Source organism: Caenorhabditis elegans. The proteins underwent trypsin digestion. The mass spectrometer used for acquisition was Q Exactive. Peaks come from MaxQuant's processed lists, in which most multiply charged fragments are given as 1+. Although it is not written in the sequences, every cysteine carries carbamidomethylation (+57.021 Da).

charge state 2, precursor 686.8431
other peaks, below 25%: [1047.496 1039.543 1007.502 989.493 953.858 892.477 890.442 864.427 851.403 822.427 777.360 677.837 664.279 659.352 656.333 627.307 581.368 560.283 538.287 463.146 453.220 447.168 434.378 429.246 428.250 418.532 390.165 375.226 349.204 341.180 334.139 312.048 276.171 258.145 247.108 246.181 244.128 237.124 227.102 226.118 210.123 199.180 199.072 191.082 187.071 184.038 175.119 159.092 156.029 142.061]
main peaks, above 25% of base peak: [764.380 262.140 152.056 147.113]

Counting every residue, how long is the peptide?
Number of residues: 11.

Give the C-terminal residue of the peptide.
Lysine (K)

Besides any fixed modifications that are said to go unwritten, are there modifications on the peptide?
Modifications to report: none.

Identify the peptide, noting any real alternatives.
- EGFFKPEYIDK [99%]

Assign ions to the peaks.
147.113 [y1]; 764.380 [y6]; 262.140 [y2]; 334.139 [b3]; 390.165 [internal PEY]; 677.837 [precursor-H2O++]; 892.477 [y7]; 1039.543 [y8]; 187.071 [b2]; 538.287 [y4]; 375.226 [y3]; 244.128 [y2-H2O]

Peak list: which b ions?
b2 and b3.